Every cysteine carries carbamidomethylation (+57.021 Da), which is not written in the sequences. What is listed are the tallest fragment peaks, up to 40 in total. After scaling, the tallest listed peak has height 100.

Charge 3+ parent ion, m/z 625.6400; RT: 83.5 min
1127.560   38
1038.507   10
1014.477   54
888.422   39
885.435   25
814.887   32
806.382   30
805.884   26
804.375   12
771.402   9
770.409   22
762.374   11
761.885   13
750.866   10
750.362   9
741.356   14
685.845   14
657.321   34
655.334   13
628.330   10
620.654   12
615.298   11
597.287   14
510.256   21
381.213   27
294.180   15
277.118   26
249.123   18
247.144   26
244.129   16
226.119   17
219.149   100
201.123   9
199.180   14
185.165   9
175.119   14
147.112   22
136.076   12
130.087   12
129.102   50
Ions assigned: 129.102 (y1-18), 130.087 (y1-17), 147.112 (y1), 219.149 (a2), 244.129 (int(DK)), 247.144 (b2), 249.123 (int(FE-28)), 277.118 (int(FE)), 294.180 (y2), 381.213 (y3), 510.256 (y4), 628.330 (y10(2+)), 657.321 (y5), 685.845 (y11(2+)), 741.356 (y12-18(2+)), 750.362 (y12(2+)), 750.866 (y12(2+) 13C), 770.409 (y6), 805.884 (y13-18(2+)), 806.382 (y13-18(2+) 13C), 814.887 (y13(2+)), 885.435 (y7), 888.422 (y14(2+)), 1014.477 (y8), 1127.560 (y9)
Best match: VFEEDKIEDIFESFK [near certain]
Modifications: none; Elemental formula: C87H127N17O29; Share of listed intensity explained: 79%; Bonds covered: 14 of 14; Precursor neutral mass: 1873.898 Da

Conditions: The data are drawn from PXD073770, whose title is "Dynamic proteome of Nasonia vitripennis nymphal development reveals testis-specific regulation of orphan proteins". The sample derives from Nasonia vitripennis. Digested with trypsin. Instrument for these spectra: Q Exactive HF.